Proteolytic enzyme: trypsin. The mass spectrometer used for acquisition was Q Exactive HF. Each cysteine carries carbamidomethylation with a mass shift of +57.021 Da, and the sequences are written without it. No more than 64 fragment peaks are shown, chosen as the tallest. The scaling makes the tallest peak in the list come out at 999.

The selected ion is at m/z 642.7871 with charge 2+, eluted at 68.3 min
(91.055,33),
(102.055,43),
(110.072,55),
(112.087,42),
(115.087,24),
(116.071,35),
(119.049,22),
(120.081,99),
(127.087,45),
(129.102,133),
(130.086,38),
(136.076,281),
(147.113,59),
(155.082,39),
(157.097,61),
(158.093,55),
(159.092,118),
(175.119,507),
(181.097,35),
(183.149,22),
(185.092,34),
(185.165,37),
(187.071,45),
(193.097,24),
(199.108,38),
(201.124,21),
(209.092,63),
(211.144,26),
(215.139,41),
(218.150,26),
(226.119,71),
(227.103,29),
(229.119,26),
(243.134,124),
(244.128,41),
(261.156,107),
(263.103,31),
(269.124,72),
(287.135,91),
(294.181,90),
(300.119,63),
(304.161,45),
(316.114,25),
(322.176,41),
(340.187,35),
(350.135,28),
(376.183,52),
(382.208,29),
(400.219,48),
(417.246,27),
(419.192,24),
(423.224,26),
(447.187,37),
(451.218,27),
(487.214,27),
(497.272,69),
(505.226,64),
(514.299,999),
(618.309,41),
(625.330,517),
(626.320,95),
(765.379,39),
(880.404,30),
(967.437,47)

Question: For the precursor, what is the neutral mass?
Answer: It is 1283.560 Da, since (m/z − 1.00728) × 2 gives that value.

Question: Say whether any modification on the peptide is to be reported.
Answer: No, none.

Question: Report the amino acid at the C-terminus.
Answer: Lysine (K)

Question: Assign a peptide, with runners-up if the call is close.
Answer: {"YGPSDFIEDNK": 0.90}

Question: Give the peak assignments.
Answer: y1 at 147.113, y2 at 261.156, y3 at 376.183, y4 at 505.226, y5 at 618.309, y6 at 765.379, y7 at 880.404, y8 at 967.437, y1-H2O at 129.102, y1-NH3 at 130.086, y2-NH3 at 244.128, y4-H2O at 487.214, a2 at 193.097, imm(E) at 102.055, imm(F) at 120.081, imm(Y) at 136.076

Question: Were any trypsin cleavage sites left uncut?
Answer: None were missed.

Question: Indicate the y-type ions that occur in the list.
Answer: y1, y2, y3, y4, y5, y6, y7 and y8.

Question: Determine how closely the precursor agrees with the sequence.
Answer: Error -5.7 ppm vs. calculated m/z 642.7908.